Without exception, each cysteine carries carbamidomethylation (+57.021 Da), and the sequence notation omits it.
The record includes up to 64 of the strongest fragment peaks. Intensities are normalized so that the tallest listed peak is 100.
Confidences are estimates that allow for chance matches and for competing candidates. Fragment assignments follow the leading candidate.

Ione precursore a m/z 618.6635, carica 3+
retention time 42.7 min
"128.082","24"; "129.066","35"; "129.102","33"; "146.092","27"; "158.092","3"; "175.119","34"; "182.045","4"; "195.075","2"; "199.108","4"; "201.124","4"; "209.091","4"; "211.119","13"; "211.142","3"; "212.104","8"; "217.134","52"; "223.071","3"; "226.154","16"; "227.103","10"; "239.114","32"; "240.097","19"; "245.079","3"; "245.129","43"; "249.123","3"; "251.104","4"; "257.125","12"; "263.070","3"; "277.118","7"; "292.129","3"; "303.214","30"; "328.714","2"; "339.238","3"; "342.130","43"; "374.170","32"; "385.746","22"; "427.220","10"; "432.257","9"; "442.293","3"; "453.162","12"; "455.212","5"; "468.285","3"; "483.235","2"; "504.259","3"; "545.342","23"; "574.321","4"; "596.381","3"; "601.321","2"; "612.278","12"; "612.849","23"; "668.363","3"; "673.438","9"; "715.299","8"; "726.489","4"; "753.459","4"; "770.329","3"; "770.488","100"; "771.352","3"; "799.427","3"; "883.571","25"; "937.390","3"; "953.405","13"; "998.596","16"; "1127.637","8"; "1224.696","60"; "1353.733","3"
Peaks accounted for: none
Top hit: none found
Measured neutral mass: 1852.969 Da

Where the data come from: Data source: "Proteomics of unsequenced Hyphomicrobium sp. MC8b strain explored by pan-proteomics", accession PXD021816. The sample is from Hyphomicrobium sp. MC8b. Digestion was done with trypsin. The peptides were measured on Q Exactive HF.